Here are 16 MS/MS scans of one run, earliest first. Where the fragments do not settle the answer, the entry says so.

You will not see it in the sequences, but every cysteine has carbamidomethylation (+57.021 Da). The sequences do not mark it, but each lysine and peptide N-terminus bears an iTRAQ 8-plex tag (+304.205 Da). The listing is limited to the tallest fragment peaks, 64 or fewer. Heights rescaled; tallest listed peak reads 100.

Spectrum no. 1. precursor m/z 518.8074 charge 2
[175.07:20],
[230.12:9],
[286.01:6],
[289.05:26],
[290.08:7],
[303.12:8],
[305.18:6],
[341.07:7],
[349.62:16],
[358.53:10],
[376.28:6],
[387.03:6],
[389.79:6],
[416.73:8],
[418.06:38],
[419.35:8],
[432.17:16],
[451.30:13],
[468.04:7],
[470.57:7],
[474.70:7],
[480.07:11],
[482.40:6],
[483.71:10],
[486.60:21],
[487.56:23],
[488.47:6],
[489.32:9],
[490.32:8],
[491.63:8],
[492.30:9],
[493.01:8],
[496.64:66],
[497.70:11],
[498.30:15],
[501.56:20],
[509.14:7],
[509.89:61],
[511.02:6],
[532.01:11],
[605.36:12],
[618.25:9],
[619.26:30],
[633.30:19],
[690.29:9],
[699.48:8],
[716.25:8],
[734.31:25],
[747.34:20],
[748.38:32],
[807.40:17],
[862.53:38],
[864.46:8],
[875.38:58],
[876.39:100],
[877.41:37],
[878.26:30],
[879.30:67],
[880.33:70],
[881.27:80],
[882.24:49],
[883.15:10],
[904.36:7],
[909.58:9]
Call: no confident match

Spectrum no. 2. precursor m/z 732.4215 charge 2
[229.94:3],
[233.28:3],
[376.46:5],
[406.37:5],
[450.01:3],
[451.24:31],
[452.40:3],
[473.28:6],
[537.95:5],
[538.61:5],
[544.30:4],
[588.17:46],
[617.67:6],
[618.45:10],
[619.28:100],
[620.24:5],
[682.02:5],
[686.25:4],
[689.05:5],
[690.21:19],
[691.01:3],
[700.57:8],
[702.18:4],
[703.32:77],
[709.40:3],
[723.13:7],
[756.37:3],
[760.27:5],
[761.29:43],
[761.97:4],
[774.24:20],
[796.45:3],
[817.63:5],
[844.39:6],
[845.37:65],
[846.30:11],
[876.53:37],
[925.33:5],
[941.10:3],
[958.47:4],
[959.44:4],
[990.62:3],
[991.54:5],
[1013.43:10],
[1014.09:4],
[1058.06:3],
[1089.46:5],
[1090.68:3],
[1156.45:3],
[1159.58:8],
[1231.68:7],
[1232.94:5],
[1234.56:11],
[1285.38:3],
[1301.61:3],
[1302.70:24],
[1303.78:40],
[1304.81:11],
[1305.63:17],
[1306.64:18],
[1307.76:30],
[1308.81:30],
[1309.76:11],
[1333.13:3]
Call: no confident match

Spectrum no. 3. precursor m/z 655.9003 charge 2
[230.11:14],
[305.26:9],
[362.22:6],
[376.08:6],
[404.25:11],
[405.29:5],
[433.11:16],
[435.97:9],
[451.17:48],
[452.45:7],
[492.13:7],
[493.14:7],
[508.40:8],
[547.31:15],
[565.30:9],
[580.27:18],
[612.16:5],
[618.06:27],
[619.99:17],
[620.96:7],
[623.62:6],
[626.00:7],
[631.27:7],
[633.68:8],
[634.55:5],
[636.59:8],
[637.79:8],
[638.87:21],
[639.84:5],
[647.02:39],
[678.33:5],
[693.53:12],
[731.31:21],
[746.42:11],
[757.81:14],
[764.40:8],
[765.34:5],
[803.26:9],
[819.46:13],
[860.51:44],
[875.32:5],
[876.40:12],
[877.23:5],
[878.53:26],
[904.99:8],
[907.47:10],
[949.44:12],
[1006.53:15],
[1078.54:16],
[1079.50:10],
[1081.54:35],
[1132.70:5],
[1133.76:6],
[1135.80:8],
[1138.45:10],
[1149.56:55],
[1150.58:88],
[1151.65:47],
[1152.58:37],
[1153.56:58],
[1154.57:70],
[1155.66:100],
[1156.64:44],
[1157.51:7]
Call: AGIEQGK 0.80; alternatively something else 0.20
Peak labels:
mz,ion
376.08,b1
433.11,b2
451.17,y1
508.40,y2
636.59,y3
647.02,precursor-H2O++
803.26,b5
860.51,b6
878.53,y5

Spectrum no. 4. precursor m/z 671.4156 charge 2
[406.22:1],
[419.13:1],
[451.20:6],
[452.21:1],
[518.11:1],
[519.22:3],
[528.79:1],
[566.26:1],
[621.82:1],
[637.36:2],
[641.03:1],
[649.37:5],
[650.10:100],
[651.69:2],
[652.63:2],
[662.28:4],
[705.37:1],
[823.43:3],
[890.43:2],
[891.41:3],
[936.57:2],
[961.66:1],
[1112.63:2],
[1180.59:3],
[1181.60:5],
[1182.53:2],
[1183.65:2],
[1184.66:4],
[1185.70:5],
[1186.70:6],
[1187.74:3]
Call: TIGESVK 0.90
Mods: only the fixed ones
Backbone bonds with an ion: 3 of 6
Peak labels:
mz,ion
451.20,y1
452.21,y1 isotope
519.22,b2
637.36,y3
662.28,precursor-H2O++
705.37,b4
823.43,y5
891.41,b6

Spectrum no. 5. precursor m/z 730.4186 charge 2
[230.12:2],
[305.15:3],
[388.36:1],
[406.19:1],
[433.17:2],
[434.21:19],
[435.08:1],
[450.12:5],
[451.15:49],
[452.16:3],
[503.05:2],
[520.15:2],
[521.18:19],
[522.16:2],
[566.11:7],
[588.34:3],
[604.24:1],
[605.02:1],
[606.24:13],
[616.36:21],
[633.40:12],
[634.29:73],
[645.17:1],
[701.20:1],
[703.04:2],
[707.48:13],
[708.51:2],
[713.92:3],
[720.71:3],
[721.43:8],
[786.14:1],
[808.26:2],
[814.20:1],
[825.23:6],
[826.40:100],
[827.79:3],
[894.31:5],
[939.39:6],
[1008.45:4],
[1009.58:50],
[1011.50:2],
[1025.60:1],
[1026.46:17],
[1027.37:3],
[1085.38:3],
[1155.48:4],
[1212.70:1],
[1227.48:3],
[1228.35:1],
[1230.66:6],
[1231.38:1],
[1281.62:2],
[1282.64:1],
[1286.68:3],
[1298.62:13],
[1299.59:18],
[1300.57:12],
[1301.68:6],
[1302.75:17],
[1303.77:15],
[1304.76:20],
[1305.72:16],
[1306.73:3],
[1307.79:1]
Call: ESIPYDK 0.80; alternatively something else 0.20
Peak labels:
mz,ion
434.21,b1
435.08,b1 isotope
451.15,y1
452.16,y1 isotope
521.18,b2
522.16,b2 isotope
566.11,y2
606.24,a3
616.36,b3-H2O
634.29,b3
721.43,precursor-H2O++
826.40,y4
894.31,b5
939.39,y5
1008.45,y6-H2O
1009.58,b6
1026.46,y6
1027.37,y6 isotope

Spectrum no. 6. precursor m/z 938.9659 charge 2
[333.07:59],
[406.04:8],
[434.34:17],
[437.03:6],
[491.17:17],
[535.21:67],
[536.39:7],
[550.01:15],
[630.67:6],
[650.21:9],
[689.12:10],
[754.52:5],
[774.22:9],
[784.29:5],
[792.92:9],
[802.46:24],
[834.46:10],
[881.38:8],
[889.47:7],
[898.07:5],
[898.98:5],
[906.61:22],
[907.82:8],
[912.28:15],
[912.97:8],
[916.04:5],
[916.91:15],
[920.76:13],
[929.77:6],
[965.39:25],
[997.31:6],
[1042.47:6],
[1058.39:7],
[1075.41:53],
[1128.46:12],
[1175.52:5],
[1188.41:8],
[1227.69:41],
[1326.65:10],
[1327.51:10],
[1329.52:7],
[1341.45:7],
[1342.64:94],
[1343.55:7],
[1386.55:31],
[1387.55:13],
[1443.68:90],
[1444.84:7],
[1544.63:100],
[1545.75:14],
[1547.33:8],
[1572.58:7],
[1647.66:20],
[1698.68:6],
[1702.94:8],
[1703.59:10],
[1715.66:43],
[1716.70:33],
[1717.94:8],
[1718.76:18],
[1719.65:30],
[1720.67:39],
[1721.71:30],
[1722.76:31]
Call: EGPTIYYVDSDGTR 0.99
Mods: only the fixed ones
Backbone bonds with an ion: 10 of 13
Peak labels:
mz,ion
333.07,y3
406.04,a1
434.34,b1
491.17,b2
535.21,y5
536.39,y5 isotope
650.21,y6
689.12,b4
774.22,a5
784.29,b5-H2O
802.46,b5
912.28,y8
929.77,precursor-H2O++
965.39,b6
1058.39,y9-NH3
1075.41,y9
1128.46,b7
1188.41,y10
1227.69,b8
1342.64,b9
1343.55,b9 isotope
1386.55,y12
1387.55,y12 isotope
1443.68,y13
1444.84,y13 isotope
1544.63,b11
1545.75,b11 isotope
1702.94,b13

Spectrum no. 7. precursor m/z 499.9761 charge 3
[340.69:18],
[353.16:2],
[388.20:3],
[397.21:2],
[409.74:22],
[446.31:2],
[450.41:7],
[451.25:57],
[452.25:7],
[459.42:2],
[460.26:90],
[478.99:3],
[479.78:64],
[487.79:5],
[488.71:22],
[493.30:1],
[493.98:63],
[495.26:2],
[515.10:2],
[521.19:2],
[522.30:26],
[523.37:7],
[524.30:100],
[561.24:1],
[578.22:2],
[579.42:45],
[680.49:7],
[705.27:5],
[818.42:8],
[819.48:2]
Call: TVEALTGAK 0.99
Mods: only the fixed ones
Backbone bonds with an ion: 5 of 8
Peak labels:
mz,ion
340.69,y4++
353.16,b4++
388.20,y5-H2O++
409.74,b5++
451.25,y1
452.25,y1 isotope
460.26,b6++
479.78,b7-H2O++
493.98,precursor-H2O+++
522.30,y2
523.37,y2 isotope
524.30,b8++
579.42,y3
680.49,y4
705.27,b4
818.42,b5
819.48,b5 isotope

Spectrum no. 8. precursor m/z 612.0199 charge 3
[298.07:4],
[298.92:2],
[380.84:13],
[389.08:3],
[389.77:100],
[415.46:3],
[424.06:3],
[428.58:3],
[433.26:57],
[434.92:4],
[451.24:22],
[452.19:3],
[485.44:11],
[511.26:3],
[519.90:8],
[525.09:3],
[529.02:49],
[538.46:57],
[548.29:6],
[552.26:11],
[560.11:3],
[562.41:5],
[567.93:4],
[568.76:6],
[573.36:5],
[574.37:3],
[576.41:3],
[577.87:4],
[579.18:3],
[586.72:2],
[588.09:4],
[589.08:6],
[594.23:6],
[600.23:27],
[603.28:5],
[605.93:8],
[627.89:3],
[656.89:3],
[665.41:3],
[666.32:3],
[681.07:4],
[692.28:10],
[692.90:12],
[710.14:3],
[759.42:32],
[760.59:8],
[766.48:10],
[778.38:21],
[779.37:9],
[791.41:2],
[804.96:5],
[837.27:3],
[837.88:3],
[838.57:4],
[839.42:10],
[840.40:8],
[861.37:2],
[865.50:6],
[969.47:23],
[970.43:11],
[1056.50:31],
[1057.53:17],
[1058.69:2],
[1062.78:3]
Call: DLPEPISPETK 0.99
Mods: only the fixed ones
Backbone bonds with an ion: 5 of 10
Peak labels:
mz,ion
389.77,y4++
433.26,y5++ or y1-H2O
451.24,y1
452.19,y1 isotope
485.44,b6++
519.90,b7-H2O++
529.02,b7++
538.46,y7++
552.26,y2
605.93,precursor-H2O+++
692.28,b10++
759.42,b4
760.59,b4 isotope
778.38,y4
779.37,y4 isotope
865.50,y5
969.47,b6
970.43,b6 isotope
1056.50,b7
1057.53,b7 isotope

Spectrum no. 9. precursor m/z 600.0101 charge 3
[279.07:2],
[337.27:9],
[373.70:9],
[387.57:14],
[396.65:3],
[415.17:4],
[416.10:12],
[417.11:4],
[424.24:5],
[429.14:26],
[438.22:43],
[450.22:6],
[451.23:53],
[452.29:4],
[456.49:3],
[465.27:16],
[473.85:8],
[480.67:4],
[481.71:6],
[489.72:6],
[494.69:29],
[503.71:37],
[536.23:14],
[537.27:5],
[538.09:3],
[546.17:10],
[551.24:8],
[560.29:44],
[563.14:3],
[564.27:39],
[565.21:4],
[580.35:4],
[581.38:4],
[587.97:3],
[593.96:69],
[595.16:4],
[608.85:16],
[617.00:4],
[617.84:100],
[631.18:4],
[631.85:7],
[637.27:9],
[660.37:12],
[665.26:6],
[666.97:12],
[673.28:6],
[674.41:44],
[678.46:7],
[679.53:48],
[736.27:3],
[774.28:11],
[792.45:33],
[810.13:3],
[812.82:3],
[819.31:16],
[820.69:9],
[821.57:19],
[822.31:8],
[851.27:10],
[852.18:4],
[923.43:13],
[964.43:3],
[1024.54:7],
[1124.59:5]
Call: QFGHTMLDIK 0.98
Mods: only the fixed ones
Backbone bonds with an ion: 8 of 9
Peak labels:
mz,ion
396.65,y4++
429.14,b5-H2O++
438.22,b5++
451.23,y1
452.29,y1 isotope
494.69,b6-H2O++
503.71,b6++
551.24,b7-H2O++
560.29,b7++
563.14,b2-NH3
564.27,y2
565.21,y2 isotope
580.35,b2
593.96,precursor-H2O+++
608.85,b8-H2O++
617.84,b8++
637.27,b3
665.26,b9-H2O++
674.41,b9++
679.53,y3
774.28,b4
792.45,y4
923.43,y5
1024.54,y6

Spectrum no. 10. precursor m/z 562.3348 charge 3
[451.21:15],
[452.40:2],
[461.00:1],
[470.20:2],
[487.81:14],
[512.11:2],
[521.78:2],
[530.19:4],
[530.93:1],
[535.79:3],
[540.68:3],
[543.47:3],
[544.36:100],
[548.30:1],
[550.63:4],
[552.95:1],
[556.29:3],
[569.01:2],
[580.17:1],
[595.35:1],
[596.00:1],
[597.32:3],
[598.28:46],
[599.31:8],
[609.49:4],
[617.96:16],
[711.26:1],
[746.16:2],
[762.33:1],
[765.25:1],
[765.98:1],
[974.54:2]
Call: EALQNNIFK 0.98
Mods: only the fixed ones
Backbone bonds with an ion: 3 of 8
Peak labels:
mz,ion
451.21,y1
452.40,y1 isotope
487.81,b6++
544.36,b7++
556.29,precursor-H2O+++
598.28,y2
599.31,y2 isotope
617.96,b8++

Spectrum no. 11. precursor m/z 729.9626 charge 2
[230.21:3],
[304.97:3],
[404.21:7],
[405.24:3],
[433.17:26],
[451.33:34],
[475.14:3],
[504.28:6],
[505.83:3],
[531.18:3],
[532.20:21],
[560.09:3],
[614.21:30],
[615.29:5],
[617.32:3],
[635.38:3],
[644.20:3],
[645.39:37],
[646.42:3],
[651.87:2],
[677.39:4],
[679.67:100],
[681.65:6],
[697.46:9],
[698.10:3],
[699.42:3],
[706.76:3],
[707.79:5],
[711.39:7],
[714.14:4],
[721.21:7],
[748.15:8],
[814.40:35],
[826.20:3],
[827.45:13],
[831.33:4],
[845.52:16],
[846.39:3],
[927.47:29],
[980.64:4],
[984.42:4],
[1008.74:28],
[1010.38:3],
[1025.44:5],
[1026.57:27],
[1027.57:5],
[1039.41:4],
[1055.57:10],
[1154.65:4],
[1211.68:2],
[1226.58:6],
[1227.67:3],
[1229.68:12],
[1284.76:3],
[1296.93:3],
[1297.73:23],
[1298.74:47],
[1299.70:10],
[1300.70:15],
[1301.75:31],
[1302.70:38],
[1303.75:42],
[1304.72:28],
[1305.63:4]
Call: QVLSLYK 0.95
Mods: only the fixed ones
Backbone bonds with an ion: 5 of 6
Peak labels:
mz,ion
433.17,b1
451.33,y1
504.28,a2
532.20,b2
614.21,y2
615.29,y2 isotope
617.32,a3
645.39,b3
646.42,b3 isotope
814.40,y4
827.45,b5-H2O
845.52,b5
846.39,b5 isotope
927.47,y5
1008.74,b6 or y6-H2O
1026.57,y6
1027.57,y6 isotope

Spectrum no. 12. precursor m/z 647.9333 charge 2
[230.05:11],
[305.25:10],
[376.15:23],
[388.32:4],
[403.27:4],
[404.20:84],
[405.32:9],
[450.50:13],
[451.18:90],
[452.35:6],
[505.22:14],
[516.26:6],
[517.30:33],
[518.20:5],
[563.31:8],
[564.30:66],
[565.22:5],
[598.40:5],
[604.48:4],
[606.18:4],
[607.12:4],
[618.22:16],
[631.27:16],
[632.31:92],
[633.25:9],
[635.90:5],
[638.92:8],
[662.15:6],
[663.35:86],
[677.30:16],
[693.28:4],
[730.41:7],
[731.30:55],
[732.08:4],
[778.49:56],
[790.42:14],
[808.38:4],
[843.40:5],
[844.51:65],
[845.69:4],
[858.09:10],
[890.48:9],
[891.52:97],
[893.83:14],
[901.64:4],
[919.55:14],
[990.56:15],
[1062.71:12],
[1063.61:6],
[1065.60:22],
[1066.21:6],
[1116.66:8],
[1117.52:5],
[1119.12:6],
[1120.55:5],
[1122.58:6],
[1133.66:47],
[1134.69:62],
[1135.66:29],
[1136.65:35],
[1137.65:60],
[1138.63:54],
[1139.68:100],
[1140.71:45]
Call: unassigned

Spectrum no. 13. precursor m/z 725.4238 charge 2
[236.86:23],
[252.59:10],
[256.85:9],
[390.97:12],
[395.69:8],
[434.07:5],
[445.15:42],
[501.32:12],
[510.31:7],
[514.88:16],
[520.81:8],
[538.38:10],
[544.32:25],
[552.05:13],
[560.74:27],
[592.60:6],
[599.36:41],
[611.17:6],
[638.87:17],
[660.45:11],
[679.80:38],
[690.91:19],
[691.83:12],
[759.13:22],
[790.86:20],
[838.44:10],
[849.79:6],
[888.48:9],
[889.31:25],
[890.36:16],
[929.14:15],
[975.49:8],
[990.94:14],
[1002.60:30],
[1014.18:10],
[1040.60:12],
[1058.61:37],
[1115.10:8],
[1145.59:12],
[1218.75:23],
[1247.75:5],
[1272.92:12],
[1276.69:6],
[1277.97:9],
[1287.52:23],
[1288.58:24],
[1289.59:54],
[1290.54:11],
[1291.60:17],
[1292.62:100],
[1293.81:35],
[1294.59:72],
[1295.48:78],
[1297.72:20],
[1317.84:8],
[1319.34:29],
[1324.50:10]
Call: SEAVVVLLCR 0.90
Mods: only the fixed ones
Backbone bonds with an ion: 5 of 9
Peak labels:
mz,ion
520.81,y9-H2O++
660.45,y5
759.13,y6
889.31,b6
890.36,b6 isotope
1002.60,b7
1058.61,y9
1247.75,a9

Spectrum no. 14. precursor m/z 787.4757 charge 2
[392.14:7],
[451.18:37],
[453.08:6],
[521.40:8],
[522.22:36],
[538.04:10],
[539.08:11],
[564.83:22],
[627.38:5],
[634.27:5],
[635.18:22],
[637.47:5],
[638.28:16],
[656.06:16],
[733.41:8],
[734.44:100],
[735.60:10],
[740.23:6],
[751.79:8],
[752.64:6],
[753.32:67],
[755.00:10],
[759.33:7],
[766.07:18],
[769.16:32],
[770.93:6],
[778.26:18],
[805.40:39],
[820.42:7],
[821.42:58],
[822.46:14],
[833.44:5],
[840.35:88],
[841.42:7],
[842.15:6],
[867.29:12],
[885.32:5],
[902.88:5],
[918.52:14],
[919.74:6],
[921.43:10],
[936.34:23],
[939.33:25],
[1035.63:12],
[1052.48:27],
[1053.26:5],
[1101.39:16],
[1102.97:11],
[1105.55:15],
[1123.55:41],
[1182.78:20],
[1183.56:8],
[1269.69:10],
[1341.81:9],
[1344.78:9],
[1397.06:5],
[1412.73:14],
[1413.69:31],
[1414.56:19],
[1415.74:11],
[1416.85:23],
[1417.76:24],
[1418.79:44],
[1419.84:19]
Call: SFTAVELAK 0.25; alternatively SFTAEVLAK 0.20; alternatively something else 0.55
These differ by one swap of neighbours.
Peak labels (best match):
mz,ion
392.14,b1
451.18,y1
522.22,y2
539.08,b2
635.18,y3
778.26,precursor-H2O++
921.43,b6-H2O
939.33,b6
1035.63,y7
1052.48,b7
1105.55,b8-H2O
1123.55,b8

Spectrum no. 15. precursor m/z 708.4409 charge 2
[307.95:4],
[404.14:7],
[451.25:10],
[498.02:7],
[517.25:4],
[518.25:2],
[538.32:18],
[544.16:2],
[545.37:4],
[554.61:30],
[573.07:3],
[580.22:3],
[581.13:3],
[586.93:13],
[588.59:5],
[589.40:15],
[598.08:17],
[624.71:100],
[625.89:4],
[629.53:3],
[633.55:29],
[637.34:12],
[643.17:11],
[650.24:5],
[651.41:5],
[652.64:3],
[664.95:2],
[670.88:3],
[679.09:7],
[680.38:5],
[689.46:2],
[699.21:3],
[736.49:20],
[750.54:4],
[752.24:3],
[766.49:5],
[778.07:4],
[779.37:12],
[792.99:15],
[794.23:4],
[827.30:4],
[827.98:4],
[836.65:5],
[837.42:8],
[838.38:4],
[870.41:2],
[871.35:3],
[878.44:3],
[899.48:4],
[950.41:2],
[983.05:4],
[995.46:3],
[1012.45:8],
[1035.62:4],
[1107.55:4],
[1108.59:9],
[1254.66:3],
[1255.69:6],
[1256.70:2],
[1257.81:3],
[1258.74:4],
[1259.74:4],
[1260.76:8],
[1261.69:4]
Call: VLFDVSK 0.90
Mods: only the fixed ones
Backbone bonds with an ion: 5 of 6
Peak labels:
mz,ion
404.14,b1
451.25,y1
517.25,b2
538.32,y2
637.34,y3
779.37,b4
878.44,b5
899.48,y5
995.46,y6-NH3
1012.45,y6

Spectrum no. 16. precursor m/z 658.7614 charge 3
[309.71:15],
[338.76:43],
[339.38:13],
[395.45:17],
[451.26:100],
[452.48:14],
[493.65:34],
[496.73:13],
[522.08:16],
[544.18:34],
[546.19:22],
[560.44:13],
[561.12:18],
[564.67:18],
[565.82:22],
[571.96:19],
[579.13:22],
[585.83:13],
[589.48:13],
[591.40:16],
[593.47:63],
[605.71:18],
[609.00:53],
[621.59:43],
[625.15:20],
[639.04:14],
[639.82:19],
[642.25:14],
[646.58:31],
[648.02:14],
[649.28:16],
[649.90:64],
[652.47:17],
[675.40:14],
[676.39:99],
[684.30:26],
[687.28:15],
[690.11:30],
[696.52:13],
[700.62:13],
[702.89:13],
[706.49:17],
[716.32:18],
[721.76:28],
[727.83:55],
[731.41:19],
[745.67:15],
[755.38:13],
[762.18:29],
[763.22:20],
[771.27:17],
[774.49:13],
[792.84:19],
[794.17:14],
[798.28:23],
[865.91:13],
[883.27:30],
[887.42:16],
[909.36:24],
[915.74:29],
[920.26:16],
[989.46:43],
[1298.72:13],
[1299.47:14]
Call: unassigned

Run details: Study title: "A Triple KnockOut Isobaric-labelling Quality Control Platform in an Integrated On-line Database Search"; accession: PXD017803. Species sampled: Saccharomyces cerevisiae. The study presents a quality control platform for isobaric-tag (TMTpro) quantification built on a Triple Knock-Out yeast digest standard, in which knockout channels reveal ratio compression from ion interference. Labelled standard digests are acquired with different acquisition methods to compare interference and instrument performance. Peptides were produced with trypsin as the protease. Fragmentation | CID. Low-resolution MS/MS; allow 0.5 m/z on fragment masses.